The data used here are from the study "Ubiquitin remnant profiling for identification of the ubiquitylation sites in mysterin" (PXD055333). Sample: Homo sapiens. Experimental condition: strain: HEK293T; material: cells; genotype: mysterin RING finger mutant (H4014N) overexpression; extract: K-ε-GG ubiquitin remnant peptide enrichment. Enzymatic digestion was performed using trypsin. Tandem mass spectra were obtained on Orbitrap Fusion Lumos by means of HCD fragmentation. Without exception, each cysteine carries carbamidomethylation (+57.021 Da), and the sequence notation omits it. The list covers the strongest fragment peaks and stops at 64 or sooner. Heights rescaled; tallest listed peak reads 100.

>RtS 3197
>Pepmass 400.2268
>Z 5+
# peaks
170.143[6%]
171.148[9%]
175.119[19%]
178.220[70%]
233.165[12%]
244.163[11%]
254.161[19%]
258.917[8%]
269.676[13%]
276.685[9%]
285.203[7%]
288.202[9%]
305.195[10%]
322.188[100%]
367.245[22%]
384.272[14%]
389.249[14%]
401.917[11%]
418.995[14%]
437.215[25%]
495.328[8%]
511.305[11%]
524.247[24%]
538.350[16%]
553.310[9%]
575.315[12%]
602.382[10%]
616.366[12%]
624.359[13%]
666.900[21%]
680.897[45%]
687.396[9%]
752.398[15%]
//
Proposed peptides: {"RPIK[GG]GAAGRPLELSDFR": 0.99}
Chemical formula: C87H145N29O25
Monoisotopic mass: 1996.0966 Da
Bonds covered: 10 of 16
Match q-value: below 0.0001
Measured neutral mass: 1996.098 Da
Explained peaks:
- 175.12: y1
- 254.16: b2
- 305.20: b4 2+
- 322.19: y2
- 367.25: b3
- 437.22: y3
- 511.31: b9 2+
- 524.25: y4
- 616.37: b11 2+
- 680.90: b12 2+